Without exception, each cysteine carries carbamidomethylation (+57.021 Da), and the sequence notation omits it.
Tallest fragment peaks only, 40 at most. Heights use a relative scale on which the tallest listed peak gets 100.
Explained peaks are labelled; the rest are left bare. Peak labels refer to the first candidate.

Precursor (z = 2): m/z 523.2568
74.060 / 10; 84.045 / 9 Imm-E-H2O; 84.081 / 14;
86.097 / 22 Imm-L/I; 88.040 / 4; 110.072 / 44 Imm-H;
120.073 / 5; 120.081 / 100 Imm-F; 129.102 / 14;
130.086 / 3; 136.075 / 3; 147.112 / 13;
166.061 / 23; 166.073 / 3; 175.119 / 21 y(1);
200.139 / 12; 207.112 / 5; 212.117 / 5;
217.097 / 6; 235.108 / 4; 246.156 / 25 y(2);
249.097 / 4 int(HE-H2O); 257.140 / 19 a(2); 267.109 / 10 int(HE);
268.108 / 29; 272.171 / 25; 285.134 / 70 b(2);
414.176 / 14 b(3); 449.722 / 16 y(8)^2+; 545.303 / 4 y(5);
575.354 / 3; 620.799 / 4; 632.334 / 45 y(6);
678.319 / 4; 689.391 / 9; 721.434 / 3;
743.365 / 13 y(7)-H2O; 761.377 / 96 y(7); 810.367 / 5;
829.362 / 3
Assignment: FHESGLEAR
ID confidence: very high, 99%
Could also be: -
Formula: C45H68N14O15
Monoisotopic mass: 1044.4989 Da
Termini: one end was not made by the enzyme
Order not fixed by the main ion series: G5-E7

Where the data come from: Proteolysis was carried out with trypsin. Source instrument: Q Exactive Plus.